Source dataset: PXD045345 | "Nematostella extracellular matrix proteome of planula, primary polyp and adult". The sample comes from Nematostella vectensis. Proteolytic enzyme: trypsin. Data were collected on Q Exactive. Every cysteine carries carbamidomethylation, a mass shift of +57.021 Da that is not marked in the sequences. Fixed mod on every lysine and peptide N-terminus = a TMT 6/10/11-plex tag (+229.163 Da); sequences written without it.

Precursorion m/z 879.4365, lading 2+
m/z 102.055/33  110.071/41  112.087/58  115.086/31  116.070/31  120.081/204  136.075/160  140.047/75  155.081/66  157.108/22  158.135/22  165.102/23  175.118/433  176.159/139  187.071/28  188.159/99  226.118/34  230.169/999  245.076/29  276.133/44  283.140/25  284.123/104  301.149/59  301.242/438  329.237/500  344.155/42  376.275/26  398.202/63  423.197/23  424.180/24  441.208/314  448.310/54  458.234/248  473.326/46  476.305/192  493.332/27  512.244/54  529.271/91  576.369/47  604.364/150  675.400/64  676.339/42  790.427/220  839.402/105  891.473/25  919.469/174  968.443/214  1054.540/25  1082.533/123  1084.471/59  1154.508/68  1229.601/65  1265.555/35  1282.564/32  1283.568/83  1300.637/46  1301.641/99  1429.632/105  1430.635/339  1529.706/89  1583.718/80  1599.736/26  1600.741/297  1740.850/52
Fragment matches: 102.06 immonium E | 112.09 immonium R-NH3 | 120.08 immonium F | 136.08 immonium Y | 155.08 int PG | 157.11 y1-H2O | 175.12 y1 | 187.07 int AD | 226.12 int APG | 230.17 tag ion | 245.08 int DE | 276.13 int FQ | 284.12 int PGE | 301.24 a1 | 329.24 b1 | 344.16 y3-NH3 | 441.21 y4-NH3 | 448.31 a2 | 458.23 y4 | 476.31 b2 | 512.24 y5-NH3 | 529.27 y5 | 576.37 a3 | 604.36 b3 | 675.40 b4 | 676.34 y6 | 790.43 b5 | 839.40 y7 | 891.47 a6 | 919.47 b6 | 968.44 y8 | 1054.54 a7 | 1082.53 b7 | 1154.51 y10 | 1229.60 b8 | 1282.56 y11 | 1300.64 b9 | 1429.63 y12
Peptide: VFQADEYFAPGER (99%)
Mods: only the fixed ones
Chemical formula: C78[13C]4H117N18[15N]O24
Calculated monoisotopic mass: 1756.8623 Da
Error: -2.2 ppm
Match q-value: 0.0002
Neutral mass: 1756.858 Da
Residues whose order the peaks leave open: P10-E12